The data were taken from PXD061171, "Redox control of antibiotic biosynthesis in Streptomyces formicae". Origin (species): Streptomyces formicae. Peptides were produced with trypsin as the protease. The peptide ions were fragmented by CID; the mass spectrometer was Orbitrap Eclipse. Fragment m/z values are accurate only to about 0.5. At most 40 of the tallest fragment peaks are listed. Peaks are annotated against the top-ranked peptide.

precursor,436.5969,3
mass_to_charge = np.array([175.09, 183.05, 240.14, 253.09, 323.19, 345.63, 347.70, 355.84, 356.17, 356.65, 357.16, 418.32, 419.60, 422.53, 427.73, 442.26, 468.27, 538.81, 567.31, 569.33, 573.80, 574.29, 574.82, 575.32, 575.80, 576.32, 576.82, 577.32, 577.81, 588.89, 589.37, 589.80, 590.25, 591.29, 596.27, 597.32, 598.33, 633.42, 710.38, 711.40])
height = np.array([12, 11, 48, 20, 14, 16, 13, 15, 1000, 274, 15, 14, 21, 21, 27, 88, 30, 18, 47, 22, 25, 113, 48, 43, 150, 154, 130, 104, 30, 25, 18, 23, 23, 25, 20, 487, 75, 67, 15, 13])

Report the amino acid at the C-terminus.
Arginine (R).

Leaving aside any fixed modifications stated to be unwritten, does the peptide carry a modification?
Yes, this peptide has a TMTpro tag on the N-terminus.

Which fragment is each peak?
356.17 (y6++) | 442.26 (y4) | 468.27 (b1) | 567.31 (b7++) | 569.33 (a2) | 597.32 (b2)

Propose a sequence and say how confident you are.
[TMTpro]-YELRPLGR
Estimated probability: 99%

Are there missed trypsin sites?
There are none.